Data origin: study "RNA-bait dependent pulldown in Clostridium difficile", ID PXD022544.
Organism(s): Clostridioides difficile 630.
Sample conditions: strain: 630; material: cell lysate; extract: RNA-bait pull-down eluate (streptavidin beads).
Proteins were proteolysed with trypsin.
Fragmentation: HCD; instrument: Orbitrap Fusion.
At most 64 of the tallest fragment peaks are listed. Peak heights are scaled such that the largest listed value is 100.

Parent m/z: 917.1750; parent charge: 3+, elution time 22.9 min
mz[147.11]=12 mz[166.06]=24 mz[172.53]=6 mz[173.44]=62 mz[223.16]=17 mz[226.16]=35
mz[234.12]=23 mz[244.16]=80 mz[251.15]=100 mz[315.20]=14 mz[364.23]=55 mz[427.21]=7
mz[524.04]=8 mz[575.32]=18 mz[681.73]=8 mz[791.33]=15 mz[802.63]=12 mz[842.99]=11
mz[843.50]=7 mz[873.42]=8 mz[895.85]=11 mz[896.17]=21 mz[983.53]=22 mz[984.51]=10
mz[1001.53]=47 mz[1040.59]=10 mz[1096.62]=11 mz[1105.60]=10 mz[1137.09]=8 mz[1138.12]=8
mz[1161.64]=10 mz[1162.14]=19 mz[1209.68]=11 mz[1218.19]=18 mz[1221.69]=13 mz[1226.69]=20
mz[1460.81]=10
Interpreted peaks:
* 147.11 = y1
* 223.16 = a2
* 226.16 = y2-18
* 244.16 = y2
* 251.15 = b2
* 315.20 = y3
* 364.23 = b3
* 575.32 = y5
* 983.53 = y9-18
* 984.51 = y9-17
* 1001.53 = y9
* 1137.09 = y20(2+)
* 1226.69 = y11
Best match: IHILGEM(+15.99)RKTISQPKPELSPYAPK [0.90]
Mods: oxidation on M7 | Molecular formula: C124H205N33O35S | Theoretical neutral mass: 2748.4997 Da | Mass error: +1.3 ppm | Matched intensity: 56% | Organism: Clostridioides difficile | Measured neutral mass: 2748.503 Da